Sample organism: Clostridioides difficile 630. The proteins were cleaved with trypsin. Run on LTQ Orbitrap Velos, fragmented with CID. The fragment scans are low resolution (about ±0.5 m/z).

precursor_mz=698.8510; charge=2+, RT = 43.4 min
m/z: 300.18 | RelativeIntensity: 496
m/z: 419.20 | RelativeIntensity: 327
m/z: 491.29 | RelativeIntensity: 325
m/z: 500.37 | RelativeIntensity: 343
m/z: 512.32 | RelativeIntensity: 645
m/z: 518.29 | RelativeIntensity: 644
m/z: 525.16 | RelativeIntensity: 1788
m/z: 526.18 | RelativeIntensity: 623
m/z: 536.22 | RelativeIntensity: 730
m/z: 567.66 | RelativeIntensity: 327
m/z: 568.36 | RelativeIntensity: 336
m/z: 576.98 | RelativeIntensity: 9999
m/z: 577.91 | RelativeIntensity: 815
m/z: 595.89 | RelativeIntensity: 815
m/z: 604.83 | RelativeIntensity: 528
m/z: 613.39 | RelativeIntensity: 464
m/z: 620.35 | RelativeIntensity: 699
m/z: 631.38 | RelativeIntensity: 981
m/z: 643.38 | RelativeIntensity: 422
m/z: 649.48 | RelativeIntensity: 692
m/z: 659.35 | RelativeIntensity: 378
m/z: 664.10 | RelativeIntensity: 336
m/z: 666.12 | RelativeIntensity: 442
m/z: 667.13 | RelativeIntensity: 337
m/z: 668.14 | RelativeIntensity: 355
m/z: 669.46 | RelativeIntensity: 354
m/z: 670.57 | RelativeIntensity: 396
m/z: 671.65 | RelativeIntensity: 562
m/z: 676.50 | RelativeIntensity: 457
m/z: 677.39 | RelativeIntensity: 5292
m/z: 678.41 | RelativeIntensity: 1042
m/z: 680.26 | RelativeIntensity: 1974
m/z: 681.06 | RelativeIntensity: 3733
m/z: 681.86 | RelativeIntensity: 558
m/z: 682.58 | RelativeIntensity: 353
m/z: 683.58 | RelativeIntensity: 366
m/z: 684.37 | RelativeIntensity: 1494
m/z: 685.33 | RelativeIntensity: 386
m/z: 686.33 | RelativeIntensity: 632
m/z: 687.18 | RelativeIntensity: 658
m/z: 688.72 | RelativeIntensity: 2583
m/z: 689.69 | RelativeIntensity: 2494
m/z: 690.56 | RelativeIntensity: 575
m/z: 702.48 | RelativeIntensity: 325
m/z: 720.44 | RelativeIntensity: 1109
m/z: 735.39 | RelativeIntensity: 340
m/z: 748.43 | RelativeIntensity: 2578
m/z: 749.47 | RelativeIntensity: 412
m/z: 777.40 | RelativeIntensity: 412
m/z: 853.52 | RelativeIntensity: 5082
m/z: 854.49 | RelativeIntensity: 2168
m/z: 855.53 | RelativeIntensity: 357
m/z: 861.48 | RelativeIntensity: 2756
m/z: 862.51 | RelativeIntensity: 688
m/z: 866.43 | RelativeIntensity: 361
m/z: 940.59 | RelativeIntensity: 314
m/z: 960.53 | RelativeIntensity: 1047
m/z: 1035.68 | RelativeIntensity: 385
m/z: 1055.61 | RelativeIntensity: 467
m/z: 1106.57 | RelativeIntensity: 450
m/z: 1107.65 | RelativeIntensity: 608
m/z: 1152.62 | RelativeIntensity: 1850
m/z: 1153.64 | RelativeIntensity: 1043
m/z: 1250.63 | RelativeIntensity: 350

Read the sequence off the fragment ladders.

The precursor's neutral mass is 1395.687 Da, given m/z 698.8510 and charge 2+.

Starting from water plus a proton (19.018), the y series reads from the C-terminus:
y ion 491.29: +472.27 = an unassigned stretch
y ion 620.35: +129.06 = E
y ion 677.39: +57.04 = G
y ion 748.43: +71.04 = A
y ion 861.48: +113.05 = L/I
y ion 960.53: +99.05 = V
y ion 1107.65: +147.12 = F
The gap from the last y ion to the whole peptide (MH+) is 289.04, which corresponds to a gap that fits C + W (order open)

b ions in order from the N-terminus, measured from a proton (1.007):
b ion 536.22: +535.21 = an unassigned stretch
b ion 649.48: +113.26 = L/I
b ion 720.44: +70.96 = A
b ion 777.40: +56.96 = G
b ion 1035.68: +258.28 = perhaps E + E
b ion 1106.57: +70.89 = A
b ion 1250.63: +144.06 = a gap that fits G + S (order open)
From the last b ion to the whole peptide (MH+, less water): 128.05 = K/Q

From b 1035.68, y 491.29 and the neutral mass: 129.27 = E

So far the sequence reads (289.04 Da)FVLAGEEA(144.06 Da)(K/Q), with masses in place of the unread parts. Each L may be isoleucine.

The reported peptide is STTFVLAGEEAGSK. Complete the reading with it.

Gap 289.04 -> STT (289.127)
Gap 144.06 -> GS (144.053)
Peptide mass: 1395.688 Da (calculated).

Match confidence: firm
Peaks accounted for:
419.20  b4-H2O
491.29  y5
518.29  b5-H2O
536.22  b5
595.89  y12-H2O^2
604.83  y12^2
620.35  y6
631.38  b6-H2O
649.48  b6
659.35  y7-H2O
677.39  y7
678.41  y7+i
702.48  b7-H2O
720.44  b7
748.43  y8
777.40  b8
861.48  y9
862.51  y9+i
960.53  y10
1035.68  b10
1106.57  b11
1107.65  y11
1250.63  b13